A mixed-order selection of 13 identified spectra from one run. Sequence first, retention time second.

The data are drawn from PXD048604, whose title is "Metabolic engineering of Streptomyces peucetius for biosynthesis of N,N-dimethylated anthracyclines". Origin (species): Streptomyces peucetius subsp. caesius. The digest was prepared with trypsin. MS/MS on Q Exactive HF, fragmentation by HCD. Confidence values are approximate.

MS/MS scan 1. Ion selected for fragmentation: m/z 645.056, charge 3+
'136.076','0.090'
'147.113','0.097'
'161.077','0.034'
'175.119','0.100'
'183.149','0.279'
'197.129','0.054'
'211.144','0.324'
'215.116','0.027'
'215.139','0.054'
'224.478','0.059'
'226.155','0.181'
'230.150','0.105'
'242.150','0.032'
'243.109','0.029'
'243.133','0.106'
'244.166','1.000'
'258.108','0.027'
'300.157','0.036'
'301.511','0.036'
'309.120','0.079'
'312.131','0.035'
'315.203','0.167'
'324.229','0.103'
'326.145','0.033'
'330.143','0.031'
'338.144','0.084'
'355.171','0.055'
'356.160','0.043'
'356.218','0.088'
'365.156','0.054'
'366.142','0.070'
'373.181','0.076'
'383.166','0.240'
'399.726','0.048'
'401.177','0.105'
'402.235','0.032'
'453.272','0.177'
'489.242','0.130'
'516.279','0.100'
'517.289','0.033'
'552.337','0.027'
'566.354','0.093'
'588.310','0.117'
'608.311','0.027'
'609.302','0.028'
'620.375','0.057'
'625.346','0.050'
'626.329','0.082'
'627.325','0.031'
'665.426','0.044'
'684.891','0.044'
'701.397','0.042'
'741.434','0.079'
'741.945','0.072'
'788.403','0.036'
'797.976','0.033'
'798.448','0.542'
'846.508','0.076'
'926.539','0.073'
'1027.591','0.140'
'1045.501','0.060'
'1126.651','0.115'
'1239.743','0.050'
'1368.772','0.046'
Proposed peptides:
1. AGIPLIEIVTKPIVGAGER	confident, 99%
Assignments:
175.119: y1
242.150: b3
258.108: int. AGE
324.229: int. IPL
356.218: int. LIE
399.726: y8++
453.272: int. PLIE
489.242: y5
566.354: int. PLIEI
588.310: y6
620.375: y12++
665.426: int. PLIEIV
684.891: y13++
701.397: y7
741.434: y14++
797.976: y15++
798.448: y8
846.508: y16++
926.539: y9
1027.591: y10
1126.651: y11
1239.743: y12
1368.772: y13
tR = 65.3 min

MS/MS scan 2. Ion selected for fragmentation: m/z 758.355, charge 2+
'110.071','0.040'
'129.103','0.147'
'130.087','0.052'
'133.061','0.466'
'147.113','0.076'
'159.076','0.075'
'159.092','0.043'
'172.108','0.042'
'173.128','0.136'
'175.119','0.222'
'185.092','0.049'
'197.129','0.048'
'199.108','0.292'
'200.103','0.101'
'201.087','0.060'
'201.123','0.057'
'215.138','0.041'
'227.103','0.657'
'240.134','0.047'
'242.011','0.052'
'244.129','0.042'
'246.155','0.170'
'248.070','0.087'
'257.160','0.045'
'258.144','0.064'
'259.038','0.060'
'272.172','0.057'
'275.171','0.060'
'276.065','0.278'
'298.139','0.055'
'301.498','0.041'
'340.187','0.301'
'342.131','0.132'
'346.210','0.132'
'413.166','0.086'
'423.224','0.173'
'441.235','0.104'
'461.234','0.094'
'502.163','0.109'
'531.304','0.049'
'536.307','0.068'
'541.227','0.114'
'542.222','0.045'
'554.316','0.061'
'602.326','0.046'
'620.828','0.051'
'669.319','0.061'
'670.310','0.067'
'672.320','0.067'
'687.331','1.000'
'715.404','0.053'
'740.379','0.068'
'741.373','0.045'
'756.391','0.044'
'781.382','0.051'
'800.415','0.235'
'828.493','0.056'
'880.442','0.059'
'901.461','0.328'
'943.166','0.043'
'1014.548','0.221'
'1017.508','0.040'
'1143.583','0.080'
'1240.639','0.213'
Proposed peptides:
1. DC[Carbamidomethyl]PELTLPEDAQK	confident, 99%
Assignments:
129.103: y1-H2O
130.087: y1-NH3
147.113: y1
172.108: int. AQ-CO
197.129: int. LT-H2O
199.108: int. PE-CO
200.103: int. AQ
215.138: int. LT
227.103: int. PE
248.070: a2
257.160: y2-H2O
258.144: y2-NH3
275.171: y2
276.065: b2
340.187: int. PEL
342.131: int. PED
346.210: y3
413.166: int. PEDA
441.235: int. PELT
461.234: y4
502.163: b4
541.227: int. PEDAQ
554.316: int. PELTL
620.828: y11++
669.319: y6-H2O
670.310: y6-NH3
687.331: y6
800.415: y7
901.461: y8
1014.548: y9
1143.583: y10
1240.639: y11
tR = 39.0 min

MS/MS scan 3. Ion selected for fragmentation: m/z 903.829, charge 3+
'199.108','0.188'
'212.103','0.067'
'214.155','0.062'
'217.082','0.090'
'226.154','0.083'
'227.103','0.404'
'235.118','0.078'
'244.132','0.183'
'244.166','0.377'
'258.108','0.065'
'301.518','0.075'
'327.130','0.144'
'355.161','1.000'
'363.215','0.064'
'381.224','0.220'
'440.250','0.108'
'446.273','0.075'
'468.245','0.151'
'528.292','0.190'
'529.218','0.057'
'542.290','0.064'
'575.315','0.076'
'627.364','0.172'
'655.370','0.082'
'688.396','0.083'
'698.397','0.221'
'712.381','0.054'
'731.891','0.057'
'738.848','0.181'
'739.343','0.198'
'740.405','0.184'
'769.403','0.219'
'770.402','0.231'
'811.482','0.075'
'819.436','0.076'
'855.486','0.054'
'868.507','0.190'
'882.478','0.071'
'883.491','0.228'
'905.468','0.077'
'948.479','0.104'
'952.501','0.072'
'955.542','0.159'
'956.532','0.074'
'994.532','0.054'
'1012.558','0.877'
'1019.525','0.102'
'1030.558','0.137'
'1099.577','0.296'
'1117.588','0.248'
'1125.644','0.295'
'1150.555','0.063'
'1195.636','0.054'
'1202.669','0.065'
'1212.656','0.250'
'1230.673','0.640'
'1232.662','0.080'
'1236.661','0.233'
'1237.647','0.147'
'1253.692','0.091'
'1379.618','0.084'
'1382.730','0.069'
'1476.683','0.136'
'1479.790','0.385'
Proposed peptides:
1. KLGNELDLFSIPEQIGSGLAVFHPK	confident, 99%
Assignments:
199.108: int. PE-CO
226.154: y2-H2O
227.103: int. PE
235.118: int. HP
244.166: y2
258.108: int. EQ
355.161: int. PEQ
363.215: y3-H2O
381.224: y3
468.245: int. IPEQ
528.292: y4
542.290: b5
627.364: y5
655.370: b6
698.397: y6
731.891: y14-NH3++
740.405: y14++
770.402: b7
811.482: y7
868.507: y8
883.491: b8
905.468: y17-NH3++
955.542: y9
994.532: y10-H2O
1012.558: y10
1019.525: y19-NH3++
1030.558: b9
1099.577: b10-H2O
1117.588: b10
1125.644: y11
1212.656: b11-H2O
1230.673: b11
1236.661: y12-NH3
1253.692: y12
1382.730: y13
1479.790: y14
tR = 66.4 min

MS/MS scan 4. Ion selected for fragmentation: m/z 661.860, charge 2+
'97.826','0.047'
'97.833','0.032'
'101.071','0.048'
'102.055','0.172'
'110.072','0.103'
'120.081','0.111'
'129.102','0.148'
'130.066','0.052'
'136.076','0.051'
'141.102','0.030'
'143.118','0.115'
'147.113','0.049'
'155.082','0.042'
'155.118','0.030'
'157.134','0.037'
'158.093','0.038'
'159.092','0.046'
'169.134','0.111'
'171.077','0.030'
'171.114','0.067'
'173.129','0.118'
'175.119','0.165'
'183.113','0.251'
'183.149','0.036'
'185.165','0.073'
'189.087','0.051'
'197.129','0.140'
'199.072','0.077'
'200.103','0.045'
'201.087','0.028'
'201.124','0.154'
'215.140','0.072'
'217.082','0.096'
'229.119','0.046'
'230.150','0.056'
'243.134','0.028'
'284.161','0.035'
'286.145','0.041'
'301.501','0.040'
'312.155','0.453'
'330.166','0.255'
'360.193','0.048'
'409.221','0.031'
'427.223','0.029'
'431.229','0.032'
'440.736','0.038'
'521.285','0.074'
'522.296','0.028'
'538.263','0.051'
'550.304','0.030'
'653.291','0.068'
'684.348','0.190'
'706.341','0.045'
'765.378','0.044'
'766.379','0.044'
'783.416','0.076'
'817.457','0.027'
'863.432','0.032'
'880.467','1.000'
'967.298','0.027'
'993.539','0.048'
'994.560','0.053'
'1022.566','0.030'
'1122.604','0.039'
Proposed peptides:
1. LSELPVYAFQR	confident, 99%
Assignments:
101.071: Q immonium
102.055: E immonium
120.081: F immonium
136.076: Y immonium
158.093: y1-NH3
169.134: int. PV-CO
173.129: a2
175.119: y1
183.113: b2-H2O
189.087: int. SE-CO
197.129: int. PV
199.072: int. SE-H2O
201.124: b2
215.140: int. EL-CO
217.082: int. SE
243.134: int. EL
312.155: b3-H2O
330.166: b3
360.193: int. PVY
431.229: int. PVYA
440.736: y7++
521.285: y4
522.296: b5-H2O
684.348: y5
766.379: y6-NH3
783.416: y6
863.432: y7-NH3
880.467: y7
993.539: y8
1122.604: y9
tR = 51.7 min

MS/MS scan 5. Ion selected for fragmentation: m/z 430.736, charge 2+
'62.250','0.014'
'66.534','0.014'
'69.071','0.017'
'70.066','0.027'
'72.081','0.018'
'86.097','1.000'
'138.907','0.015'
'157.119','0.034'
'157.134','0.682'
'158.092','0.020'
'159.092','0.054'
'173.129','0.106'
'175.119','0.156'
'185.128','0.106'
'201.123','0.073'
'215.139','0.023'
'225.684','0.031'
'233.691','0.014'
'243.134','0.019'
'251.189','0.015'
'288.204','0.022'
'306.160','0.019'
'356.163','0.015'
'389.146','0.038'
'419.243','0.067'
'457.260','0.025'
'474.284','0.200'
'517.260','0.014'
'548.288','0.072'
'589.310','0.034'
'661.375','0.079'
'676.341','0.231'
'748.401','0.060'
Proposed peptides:
1. AISDWLR	confident, 99%
Assignments:
86.097: L/I immonium
157.134: a2
158.092: y1-NH3
159.092: W immonium
173.129: int. IS-CO
175.119: y1
185.128: b2
201.123: int. IS
288.204: y2
389.146: int. SDW
457.260: y3-NH3
474.284: y3
589.310: y4
676.341: y5
tR = 47.2 min

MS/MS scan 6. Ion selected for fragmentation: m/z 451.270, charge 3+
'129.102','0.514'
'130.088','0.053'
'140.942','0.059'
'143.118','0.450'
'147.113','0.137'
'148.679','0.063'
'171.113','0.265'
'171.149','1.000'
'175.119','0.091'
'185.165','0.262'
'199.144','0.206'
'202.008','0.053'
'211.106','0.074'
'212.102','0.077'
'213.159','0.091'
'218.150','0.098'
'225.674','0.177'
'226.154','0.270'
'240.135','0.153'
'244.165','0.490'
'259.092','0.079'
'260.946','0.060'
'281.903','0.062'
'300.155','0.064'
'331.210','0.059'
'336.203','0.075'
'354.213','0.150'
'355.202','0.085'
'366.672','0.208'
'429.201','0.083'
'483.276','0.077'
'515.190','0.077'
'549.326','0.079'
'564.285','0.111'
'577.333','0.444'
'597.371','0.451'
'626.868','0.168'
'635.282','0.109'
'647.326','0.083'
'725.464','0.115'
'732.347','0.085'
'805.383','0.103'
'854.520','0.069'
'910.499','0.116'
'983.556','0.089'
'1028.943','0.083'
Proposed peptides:
1. VVGLEEKPKQPK	confident, 99%
Assignments:
129.102: y1-H2O
130.088: y1-NH3
143.118: int. GL-CO
147.113: y1
171.113: int. GL
171.149: a2
199.144: b2
226.154: y2-H2O
244.165: y2
259.092: int. EE
300.155: int. GLE
354.213: y3-H2O
355.202: y3-NH3
429.201: int. GLEE
483.276: y8-H2O++
577.333: y10++
597.371: y5
626.868: y11++
725.464: y6
854.520: y7
983.556: y8
tR = 21.0 min

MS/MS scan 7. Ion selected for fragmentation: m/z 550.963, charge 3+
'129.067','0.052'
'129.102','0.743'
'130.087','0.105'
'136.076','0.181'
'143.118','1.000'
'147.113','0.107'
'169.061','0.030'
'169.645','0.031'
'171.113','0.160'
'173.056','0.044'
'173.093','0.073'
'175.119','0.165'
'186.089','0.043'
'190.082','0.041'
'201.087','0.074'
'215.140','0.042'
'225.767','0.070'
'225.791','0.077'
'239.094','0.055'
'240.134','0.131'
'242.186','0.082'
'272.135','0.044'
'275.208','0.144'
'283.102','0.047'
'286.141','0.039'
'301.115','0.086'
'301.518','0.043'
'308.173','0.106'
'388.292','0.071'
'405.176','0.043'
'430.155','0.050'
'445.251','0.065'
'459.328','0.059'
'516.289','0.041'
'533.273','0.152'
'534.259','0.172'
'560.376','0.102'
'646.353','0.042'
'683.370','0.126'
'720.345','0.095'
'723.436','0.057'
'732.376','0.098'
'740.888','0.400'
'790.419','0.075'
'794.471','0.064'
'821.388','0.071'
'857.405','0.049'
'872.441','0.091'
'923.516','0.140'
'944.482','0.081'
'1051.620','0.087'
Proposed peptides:
1. AVDGQEKEAYTALKK	confident, 99%
Assignments:
129.102: y1-H2O
130.087: y1-NH3
136.076: Y immonium
143.118: a2
147.113: y1
171.113: b2
173.056: int. DG
173.093: int. TA
186.089: int. GQ
201.087: int. EA
242.186: int. LK
275.208: y2
286.141: b3
301.115: int. DGQ
388.292: y3
430.155: int. DGQE
459.328: y4
560.376: y5
646.353: y11-NH3++
683.370: y12++
723.436: y6
732.376: y13-NH3++
740.888: y13++
790.419: y14++
794.471: y7
857.405: b8
923.516: y8
1051.620: y9
tR = 24.5 min

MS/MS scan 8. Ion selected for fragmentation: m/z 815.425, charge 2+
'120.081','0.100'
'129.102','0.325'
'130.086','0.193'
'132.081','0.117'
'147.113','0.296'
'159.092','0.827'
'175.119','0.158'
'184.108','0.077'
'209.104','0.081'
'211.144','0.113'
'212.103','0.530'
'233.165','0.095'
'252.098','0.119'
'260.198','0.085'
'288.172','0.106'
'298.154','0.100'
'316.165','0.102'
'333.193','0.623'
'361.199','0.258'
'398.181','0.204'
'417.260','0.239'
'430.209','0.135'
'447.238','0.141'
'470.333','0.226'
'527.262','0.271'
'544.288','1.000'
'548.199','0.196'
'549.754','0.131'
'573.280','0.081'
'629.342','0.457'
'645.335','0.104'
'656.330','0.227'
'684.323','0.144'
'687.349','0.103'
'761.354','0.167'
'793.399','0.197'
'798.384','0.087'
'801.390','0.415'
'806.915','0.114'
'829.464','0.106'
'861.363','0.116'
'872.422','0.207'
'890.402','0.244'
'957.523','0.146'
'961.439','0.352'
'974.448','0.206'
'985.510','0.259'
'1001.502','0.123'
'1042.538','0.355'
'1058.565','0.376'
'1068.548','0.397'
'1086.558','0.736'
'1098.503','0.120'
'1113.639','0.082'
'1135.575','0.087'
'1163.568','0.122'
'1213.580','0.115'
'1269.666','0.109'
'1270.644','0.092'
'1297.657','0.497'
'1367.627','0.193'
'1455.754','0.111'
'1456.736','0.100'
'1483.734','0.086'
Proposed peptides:
1. IFRPDGDALTPNWK	confident, 99%
Assignments:
120.081: F immonium
129.102: y1-H2O
130.086: y1-NH3
147.113: y1
159.092: W immonium
184.108: int. PN-CO
212.103: int. PN
233.165: a2
316.165: y2-NH3
333.193: y2
398.181: int. PNW
417.260: b3
430.209: y3-NH3
447.238: y3
527.262: y4-NH3
544.288: y4
629.342: b5
645.335: y5
801.390: b7
806.915: prec-NH3++
829.464: y7
872.422: b8
985.510: b9
1001.502: y9
1058.565: a10
1068.548: b10-H2O
1086.558: b10
1213.580: y11
1269.666: a12
1297.657: b12
1483.734: b13
tR = 43.9 min

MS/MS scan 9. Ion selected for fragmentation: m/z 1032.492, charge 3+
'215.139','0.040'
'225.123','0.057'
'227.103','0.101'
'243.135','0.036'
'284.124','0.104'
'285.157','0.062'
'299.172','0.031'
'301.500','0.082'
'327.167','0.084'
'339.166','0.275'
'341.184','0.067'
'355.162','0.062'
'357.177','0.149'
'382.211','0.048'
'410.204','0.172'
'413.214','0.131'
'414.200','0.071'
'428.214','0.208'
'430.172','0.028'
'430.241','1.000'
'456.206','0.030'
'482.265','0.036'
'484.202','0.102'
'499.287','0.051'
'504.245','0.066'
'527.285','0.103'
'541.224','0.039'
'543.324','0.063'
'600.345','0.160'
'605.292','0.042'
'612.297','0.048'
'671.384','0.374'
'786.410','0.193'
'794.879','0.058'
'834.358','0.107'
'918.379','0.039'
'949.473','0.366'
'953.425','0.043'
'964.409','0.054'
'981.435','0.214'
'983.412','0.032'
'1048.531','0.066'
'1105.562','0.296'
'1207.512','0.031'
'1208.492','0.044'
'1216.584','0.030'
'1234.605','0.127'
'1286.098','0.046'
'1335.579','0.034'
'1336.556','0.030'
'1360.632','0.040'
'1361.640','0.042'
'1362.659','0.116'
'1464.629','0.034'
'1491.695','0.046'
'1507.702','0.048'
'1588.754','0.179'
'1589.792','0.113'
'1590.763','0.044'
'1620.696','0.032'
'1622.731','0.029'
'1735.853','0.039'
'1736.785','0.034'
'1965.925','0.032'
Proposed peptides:
1. ELNAVPDKYTNDFPEGAEGVYDAGIPGTR	confident, 99%
Assignments:
215.139: a2
225.123: b2-H2O
227.103: int. PE
243.135: b2
284.124: int. PEG
285.157: int. NAV
299.172: int. LNA
339.166: b3-H2O
341.184: int. PDK
355.162: int. PEGA
357.177: b3
382.211: int. NAVP
410.204: b4-H2O
413.214: y4-NH3
428.214: b4
430.241: y4
484.202: int. PEGAE
499.287: a5
504.245: int. PDKY
527.285: b5
541.224: int. PEGAEG
543.324: y5
600.345: y6
605.292: int. PDKYT
671.384: y7
786.410: y8
794.879: y16++
949.473: y9
1048.531: y10
1105.562: y11
1216.584: y12-H2O
1234.605: y12
1360.632: b12
1361.640: y26-NH3++
1362.659: y14
1491.695: y15
1507.702: b13
1588.754: y16
tR = 51.0 min

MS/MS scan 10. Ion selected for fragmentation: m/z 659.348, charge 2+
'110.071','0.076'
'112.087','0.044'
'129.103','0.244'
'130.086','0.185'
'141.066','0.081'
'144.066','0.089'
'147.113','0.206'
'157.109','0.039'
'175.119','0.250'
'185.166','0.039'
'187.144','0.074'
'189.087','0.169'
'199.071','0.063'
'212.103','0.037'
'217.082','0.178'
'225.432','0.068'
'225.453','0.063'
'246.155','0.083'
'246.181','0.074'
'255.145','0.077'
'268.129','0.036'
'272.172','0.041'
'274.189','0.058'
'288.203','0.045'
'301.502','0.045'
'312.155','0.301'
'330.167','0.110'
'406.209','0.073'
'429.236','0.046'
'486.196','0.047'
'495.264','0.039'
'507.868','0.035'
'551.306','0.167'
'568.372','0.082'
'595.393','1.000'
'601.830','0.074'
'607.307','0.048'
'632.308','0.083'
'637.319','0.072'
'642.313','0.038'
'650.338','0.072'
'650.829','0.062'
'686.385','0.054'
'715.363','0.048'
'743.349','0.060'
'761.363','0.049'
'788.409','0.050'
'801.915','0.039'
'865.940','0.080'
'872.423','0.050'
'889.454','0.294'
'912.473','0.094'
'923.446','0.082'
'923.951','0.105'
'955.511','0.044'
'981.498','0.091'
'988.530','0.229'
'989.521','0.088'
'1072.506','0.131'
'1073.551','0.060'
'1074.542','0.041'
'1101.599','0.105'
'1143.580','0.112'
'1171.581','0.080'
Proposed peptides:
1. DTLVTRPEC[Carbamidomethyl]VK	confident, 99%
Assignments:
112.087: R-NH3 immonium
129.103: y1-H2O
130.086: y1-NH3
147.113: y1
189.087: a2
199.071: b2-H2O
217.082: b2
246.181: y2
312.155: b3-H2O
330.167: b3
406.209: y3
429.236: b4
551.306: y9++
601.830: y10++
632.308: y5
650.338: prec-H2O++
650.829: prec-NH3++
686.385: b6
788.409: y6
872.423: y7-NH3
889.454: y7
912.473: b8
988.530: y8
1072.506: b9
1101.599: y9
1143.580: a10
1171.581: b10
tR = 26.7 min

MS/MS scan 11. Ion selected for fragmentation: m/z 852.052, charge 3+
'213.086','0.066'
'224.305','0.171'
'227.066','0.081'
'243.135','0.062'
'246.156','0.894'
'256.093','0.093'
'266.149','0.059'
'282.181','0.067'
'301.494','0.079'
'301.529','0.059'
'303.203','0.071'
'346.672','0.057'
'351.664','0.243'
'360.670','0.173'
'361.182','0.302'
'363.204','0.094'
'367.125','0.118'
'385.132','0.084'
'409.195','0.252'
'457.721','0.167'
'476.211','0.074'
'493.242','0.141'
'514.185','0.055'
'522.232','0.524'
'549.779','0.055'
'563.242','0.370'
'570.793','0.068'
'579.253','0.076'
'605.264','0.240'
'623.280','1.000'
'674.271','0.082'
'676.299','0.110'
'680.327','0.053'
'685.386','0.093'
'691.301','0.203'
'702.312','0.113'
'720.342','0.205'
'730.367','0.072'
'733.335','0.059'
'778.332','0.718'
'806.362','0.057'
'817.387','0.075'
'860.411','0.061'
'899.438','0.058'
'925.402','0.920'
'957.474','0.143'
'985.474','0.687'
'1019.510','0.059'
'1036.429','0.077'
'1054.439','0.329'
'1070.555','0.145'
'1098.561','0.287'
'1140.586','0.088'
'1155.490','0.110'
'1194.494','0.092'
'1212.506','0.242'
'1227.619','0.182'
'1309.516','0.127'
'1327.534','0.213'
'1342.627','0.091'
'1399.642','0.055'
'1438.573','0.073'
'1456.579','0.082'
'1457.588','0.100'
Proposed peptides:
1. RSYDTPPPALEDGTEFSQSDDAR	confident, 99%
Assignments:
243.135: int. LE
246.156: y2
266.149: int. PPA
282.181: int. PAL
351.664: b6-H2O++
360.670: b6++
361.182: y3
363.204: int. PPPA
409.195: b7++
457.721: b8++
476.211: y4
493.242: b9++
522.232: b4
549.779: b10++
563.242: y5
605.264: b5-H2O
623.280: b5
674.271: y6-NH3
691.301: y6
702.312: b6-H2O
778.332: y7
806.362: b15-H2O++
817.387: b7
925.402: y8
957.474: a9
985.474: b9
1036.429: y9-H2O
1054.439: y9
1098.561: b10
1155.490: y10
1194.494: y11-H2O
1212.506: y11
1309.516: y12-H2O
1327.534: y12
1342.627: b12
1399.642: b13
1438.573: y13-H2O
1456.579: y13
1457.588: y13 isotope
tR = 38.6 min

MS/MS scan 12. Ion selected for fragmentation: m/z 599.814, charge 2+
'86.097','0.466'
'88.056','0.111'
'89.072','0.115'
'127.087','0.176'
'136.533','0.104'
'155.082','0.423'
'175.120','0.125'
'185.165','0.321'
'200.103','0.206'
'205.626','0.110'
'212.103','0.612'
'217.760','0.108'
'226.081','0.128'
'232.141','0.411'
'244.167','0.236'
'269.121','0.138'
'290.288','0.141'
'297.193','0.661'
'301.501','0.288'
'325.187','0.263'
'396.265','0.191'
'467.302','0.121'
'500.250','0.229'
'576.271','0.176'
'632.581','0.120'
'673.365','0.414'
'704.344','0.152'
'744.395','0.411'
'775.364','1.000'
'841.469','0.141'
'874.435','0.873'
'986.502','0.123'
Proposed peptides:
1. GPGLVAQTQDGR	confident, 99%
Assignments:
86.097: L/I immonium
127.087: a2
155.082: b2
175.120: y1
200.103: int. AQ
212.103: b3
232.141: y2
297.193: a4
325.187: b4
576.271: y5
704.344: y6
775.364: y7
874.435: y8
tR = 24.4 min

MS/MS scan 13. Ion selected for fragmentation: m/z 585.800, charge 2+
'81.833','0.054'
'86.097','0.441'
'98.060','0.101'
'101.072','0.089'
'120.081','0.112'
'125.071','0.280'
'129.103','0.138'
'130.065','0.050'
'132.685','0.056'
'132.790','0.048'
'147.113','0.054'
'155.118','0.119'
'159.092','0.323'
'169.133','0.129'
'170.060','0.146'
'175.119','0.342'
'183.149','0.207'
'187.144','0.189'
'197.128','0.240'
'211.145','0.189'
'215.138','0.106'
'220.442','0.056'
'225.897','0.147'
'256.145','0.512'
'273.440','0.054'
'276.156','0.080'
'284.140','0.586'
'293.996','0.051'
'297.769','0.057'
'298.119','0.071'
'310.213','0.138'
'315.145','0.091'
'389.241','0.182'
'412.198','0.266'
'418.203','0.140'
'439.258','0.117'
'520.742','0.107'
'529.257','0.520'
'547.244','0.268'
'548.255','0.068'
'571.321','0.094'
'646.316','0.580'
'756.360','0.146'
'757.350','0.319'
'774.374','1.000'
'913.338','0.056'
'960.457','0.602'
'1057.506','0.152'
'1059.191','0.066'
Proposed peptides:
1. IPWQVEQDR	confident, 99%
Assignments:
86.097: L/I immonium
101.072: Q immonium
159.092: W immonium
175.119: y1
183.149: a2
211.145: b2
256.145: int. PW-CO
284.140: int. PW
315.145: y5-NH3++
412.198: int. PWQ
418.203: y3
520.742: y8-NH3++
529.257: y8++
547.244: y4
646.316: y5
756.360: y6-H2O
757.350: y6-NH3
774.374: y6
960.457: y7
1057.506: y8
tR = 36.4 min